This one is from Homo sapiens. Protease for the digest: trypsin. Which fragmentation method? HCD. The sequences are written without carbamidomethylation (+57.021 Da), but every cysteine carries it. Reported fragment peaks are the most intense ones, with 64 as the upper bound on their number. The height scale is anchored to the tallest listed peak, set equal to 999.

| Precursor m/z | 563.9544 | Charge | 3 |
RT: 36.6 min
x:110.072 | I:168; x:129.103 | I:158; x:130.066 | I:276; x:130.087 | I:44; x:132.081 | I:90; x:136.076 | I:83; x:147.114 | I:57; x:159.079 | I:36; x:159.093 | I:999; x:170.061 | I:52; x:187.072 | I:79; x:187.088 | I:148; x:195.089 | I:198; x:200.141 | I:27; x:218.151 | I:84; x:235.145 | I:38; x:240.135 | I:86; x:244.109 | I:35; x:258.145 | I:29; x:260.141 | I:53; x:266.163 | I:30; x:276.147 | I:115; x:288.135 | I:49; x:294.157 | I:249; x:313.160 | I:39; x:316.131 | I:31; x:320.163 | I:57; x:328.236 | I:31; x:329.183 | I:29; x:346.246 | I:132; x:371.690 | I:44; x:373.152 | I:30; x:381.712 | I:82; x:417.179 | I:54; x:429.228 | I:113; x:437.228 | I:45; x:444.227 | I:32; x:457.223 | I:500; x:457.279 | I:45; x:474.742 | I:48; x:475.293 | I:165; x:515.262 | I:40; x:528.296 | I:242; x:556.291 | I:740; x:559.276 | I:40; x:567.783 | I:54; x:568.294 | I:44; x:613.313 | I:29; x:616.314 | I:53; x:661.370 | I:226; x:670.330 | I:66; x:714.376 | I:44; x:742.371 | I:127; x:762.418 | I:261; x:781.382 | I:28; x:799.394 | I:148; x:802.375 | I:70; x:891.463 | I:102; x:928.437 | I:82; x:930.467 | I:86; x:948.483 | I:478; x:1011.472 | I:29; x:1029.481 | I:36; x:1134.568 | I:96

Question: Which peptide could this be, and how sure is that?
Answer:
- HGVYVWGETWEKAK [near certain, 99%]

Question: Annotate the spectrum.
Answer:
147.11	y1
218.15	y2
346.25	y3
475.29	y4
661.37	y5
762.42	y6
381.71	y6^2+
891.46	y7
948.48	y8
474.74	y8^2+
1134.57	y9
567.78	y9^2+
195.09	b2
294.16	b3
457.22	b4
556.29	b5
742.37	b6
371.69	b6^2+
799.39	b7
928.44	b8
1029.48	b9
129.10	y1-H2O
130.09	y1-NH3
200.14	y2-H2O
328.24	y3-H2O
457.28	y4-H2O
437.23	y7-H2O^2+
930.47	y8-H2O
559.28	y9-NH3^2+
276.15	b3-H2O
781.38	b7-H2O
1011.47	b9-H2O
266.16	a3
429.23	a4
528.30	a5
714.38	a6
159.08	internal GE-CO
187.07	internal GE
240.14	internal EK-H2O
244.11	internal WG
258.15	internal EK
260.14	internal TW-CO
288.14	internal TW
316.13	internal WE
320.16	internal GVY
329.18	internal EKA
373.15	internal WGE
417.18	internal ETW
444.23	internal WEK
515.26	internal WEKA
110.07	Imm-H
136.08	Imm-Y
159.09	Imm-W